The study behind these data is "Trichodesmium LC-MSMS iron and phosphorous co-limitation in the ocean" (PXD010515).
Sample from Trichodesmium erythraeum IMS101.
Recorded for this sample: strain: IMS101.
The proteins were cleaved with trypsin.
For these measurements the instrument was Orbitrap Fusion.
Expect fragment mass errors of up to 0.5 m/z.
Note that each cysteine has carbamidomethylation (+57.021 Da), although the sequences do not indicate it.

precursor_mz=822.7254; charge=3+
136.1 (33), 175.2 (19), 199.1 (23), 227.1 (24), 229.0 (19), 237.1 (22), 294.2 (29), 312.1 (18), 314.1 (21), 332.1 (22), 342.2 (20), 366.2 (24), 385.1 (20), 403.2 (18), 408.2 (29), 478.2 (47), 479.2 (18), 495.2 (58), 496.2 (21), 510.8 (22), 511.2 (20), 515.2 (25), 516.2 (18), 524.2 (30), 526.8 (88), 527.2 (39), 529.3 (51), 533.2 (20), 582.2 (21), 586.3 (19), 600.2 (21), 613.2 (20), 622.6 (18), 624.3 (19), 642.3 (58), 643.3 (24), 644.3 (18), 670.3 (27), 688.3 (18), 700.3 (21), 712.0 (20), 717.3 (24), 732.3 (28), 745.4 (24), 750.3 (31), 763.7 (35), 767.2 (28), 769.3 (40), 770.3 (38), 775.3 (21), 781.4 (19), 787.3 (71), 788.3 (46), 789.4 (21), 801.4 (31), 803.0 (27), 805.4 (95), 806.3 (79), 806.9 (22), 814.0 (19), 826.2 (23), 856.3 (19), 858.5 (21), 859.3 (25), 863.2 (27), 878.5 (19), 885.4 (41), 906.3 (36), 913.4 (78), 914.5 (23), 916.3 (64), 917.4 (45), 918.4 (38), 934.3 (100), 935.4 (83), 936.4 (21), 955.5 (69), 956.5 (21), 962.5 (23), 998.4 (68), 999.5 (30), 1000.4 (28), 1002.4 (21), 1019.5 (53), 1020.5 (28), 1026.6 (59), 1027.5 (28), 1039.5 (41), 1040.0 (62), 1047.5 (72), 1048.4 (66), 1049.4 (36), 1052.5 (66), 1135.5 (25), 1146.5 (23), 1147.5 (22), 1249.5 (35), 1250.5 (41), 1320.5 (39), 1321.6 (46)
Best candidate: VHEYGGGSFLVADDTIYFSNFK
Certainty: 0.99
Modified residues: none; Precursor mass error: +0.2 ppm; Backbone bonds with an ion: 17 of 21; Precursor neutral mass: 2465.154 Da; Residues the ladder does not order: V1-H2, F21-K22
Ion assignments:
934.3 → b9
805.4 → y6
913.4 → b17²⁺
1047.5 → b10
787.3 → b8
916.3 → b9-H2O
642.3 → y5
495.2 → y4
1019.5 → y8
529.3 → b4
788.3 → b8 M+1
917.4 → b9-H2O M+1
769.3 → b8-H2O
1320.5 → y11
918.4 → y7
1249.5 → y10
136.1 → imm. Y
524.2 → b10²⁺
408.2 → y3
294.2 → y2
1020.5 → y8 M+1
767.2 → y13²⁺
366.2 → b3
1146.5 → b11
237.1 → b2
1002.4 → y8-NH3
700.3 → b7
496.2 → y4 M+1
511.2 → b4-H2O
624.3 → y5-H2O
586.3 → b5
403.2 → y6²⁺